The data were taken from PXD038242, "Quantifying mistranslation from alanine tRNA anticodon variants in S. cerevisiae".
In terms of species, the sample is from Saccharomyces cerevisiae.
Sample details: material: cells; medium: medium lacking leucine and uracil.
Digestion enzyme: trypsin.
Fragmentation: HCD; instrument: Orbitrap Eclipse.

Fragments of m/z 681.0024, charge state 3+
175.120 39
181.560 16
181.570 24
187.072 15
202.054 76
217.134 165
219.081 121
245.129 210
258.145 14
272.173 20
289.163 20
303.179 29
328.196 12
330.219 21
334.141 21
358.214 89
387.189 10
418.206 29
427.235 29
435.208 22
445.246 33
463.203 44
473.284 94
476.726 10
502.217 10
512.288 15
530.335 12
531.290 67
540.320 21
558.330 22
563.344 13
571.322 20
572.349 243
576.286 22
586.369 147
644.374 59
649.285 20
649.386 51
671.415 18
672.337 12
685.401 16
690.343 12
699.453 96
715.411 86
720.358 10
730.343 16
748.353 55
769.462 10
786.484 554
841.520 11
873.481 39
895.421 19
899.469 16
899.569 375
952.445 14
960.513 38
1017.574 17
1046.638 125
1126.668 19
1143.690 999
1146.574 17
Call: K[+42.0106]SEDFVFGESSAALLENR (fairly confident, 90%)
Modifications: acetylation on K1 | Molecular formula: C89H137N23O32 | Mass error: +2.6 ppm | Cleavages seen: 15 of 17 | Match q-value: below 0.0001 | Precursor neutral mass: 2039.985 Da | Residues whose order the peaks leave open: K1-S2, S11-A12
Fragment matches: 175.12 (y1), 258.15 (b2), 289.16 (y2), 358.21 (y6(2+)), 387.19 (b3), 418.21 (y3), 476.73 (b8(2+)), 502.22 (b4), 531.29 (y4), 644.37 (y5), 649.29 (b5), 715.41 (y6), 720.36 (a6), 730.34 (b6-H2O), 748.35 (b6), 873.48 (y8), 895.42 (b7), 952.45 (b8), 960.51 (y9), 1146.57 (y11)